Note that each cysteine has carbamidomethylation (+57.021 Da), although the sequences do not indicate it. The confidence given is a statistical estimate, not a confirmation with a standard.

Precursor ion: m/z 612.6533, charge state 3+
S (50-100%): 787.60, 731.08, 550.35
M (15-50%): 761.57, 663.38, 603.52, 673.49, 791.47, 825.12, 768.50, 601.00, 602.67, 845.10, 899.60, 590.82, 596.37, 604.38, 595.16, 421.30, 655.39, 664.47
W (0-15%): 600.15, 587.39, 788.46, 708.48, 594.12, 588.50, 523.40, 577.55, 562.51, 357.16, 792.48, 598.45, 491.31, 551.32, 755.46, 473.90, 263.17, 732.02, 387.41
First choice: WKPFSGQDVQLEFVR
ID confidence: high
Molecular formula: C86H126N22O23
Calculated monoisotopic mass: 1834.9366 Da
Explained intensity: 29%
Observed mass: 1834.938 Da
What each peak is: 550.35 -> y4; 761.57 -> y13 2+; 663.38 -> y5; 791.47 -> y6; 421.30 -> y3; 664.47 -> y5 isotope; 708.48 -> b12 2+; 523.40 -> b9 2+; 792.48 -> y6 isotope; 551.32 -> y4 isotope; 473.90 -> b8 2+

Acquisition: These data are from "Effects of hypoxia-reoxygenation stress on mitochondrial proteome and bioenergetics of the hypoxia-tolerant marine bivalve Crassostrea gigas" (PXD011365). Sample: Magallana gigas. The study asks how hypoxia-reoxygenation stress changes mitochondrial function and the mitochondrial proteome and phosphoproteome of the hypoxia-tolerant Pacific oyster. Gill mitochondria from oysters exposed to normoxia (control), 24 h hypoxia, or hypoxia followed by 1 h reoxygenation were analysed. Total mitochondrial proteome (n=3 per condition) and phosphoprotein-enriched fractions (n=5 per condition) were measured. The sample: material: gill mitochondria; extract: phosphoprotein-enriched mitochondrial proteins. Digestion protease: trypsin. Expect fragment mass errors of up to 0.5 m/z.